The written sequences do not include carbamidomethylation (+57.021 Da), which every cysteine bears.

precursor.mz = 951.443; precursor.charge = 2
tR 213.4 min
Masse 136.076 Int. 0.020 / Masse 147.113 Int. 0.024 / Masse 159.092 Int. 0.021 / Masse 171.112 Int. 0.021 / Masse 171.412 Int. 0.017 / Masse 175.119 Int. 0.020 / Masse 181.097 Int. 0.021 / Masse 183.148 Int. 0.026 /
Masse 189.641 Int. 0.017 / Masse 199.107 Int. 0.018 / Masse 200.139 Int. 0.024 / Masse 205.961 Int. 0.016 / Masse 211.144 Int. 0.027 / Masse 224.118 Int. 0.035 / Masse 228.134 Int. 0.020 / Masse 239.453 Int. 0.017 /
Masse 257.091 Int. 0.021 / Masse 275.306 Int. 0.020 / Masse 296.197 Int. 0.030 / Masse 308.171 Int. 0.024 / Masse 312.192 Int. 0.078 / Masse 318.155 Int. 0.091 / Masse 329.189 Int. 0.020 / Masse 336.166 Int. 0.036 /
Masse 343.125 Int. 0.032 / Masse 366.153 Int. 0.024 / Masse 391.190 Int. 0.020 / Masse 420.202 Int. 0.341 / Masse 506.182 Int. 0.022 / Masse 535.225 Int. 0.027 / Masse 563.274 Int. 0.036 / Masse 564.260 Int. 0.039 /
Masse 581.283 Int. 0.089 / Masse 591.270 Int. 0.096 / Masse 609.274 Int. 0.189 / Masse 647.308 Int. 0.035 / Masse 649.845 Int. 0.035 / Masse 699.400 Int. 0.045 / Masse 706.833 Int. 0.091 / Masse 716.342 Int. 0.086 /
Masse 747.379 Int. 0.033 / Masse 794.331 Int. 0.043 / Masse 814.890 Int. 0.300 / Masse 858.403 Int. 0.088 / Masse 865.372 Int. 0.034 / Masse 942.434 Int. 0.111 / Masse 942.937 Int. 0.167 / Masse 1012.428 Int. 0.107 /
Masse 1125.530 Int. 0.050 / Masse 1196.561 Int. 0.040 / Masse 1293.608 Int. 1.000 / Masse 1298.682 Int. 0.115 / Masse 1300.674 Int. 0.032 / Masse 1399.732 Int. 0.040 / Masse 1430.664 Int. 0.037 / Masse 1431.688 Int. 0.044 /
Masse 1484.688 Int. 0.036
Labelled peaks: {"175.119": "y1 +R", "420.202": "y4 +GMG", "535.225": "y5 +D", "794.331": "y7 +CV", "865.372": "y8 +A", "1012.428": "y9 +F", "1125.530": "y10 +L", "1196.561": "y11 +A", "1293.608": "y12 +P", "647.308": "y12(2+)", "1430.664": "y13 +H", "814.890": "y15(2+) +PT", "858.403": "y16(2+) +S", "609.274": "b5", "706.833": "y13-18(2+)", "591.270": "b5-18", "581.283": "a5", "942.434": "precursor-18(2+)", "942.937": "precursor-17(2+)", "171.112": "internal-PT-28", "181.097": "internal-PT-18", "199.107": "internal-PT", "318.155": "internal-PTH-18", "336.166": "internal-PTH", "159.092": "imm. W"}
Peptide: WSPTHPALFACVDGMGR
Estimated probability: 99%
Mods: only the fixed ones
Matched intensity: 74%
Backbone bonds with an ion: 12 of 16
Taxon: Homo sapiens
Observed mass: 1900.871 Da
Order not shown by the fragments: P3-T4, C11-V12, G14-G16

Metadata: This one is from Homo sapiens. Sample details: material: peripheral blood mononuclear cell nuclear extract; treatment: none (nuclear proteome); extract: nuclear extract, FASP digest; method: label-free, SAX fractionation; fraction: SAX pH 8. Fragmentation was done with HCD.